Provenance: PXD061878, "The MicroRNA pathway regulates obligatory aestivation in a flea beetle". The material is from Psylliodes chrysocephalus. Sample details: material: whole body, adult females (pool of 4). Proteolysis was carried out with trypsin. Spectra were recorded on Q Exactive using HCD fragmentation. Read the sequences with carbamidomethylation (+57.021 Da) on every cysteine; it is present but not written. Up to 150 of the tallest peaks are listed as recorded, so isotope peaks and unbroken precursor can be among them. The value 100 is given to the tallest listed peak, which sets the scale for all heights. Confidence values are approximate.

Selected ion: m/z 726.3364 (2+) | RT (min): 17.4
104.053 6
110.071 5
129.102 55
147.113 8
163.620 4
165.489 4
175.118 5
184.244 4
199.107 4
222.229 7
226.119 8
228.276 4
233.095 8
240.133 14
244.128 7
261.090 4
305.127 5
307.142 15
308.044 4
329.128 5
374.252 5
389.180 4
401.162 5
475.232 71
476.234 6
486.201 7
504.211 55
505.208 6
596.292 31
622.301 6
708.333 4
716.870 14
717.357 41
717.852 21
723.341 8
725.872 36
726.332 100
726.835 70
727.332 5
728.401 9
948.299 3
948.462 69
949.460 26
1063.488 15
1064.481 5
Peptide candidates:
1. MEKDPQTFPACK: 0.99
Monoisotopic mass: 1450.6585 Da
Intensity explained: 74%
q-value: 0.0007
Source protein: Uncharacterized protein (PSYICH_LOCUS2983, A0A9P0CMK9)
Observed mass: 1450.658 Da
Order not fixed by the main ion series: M1-E2, P5-Q6, P9-A10
Peaks accounted for: prec++ 726.33, y4+ 475.23, prec++ iso1 726.84, y8+ 948.46, b4+ 504.21, y1-H2O+ 129.10, y10++ 596.29, y8+ iso1 949.46, y2+ 307.14, y9+ 1063.49, internal PQ 226.12, a2+ 233.10, y1+ 147.11, y6+ 723.34, internal KD 244.13, b4-H2O+ 486.20, Imm-M 104.05, y4+ iso1 476.23, y5+ 622.30, prec++ iso2 727.33, internal PAC 329.13, b3+ 389.18, b2+ 261.09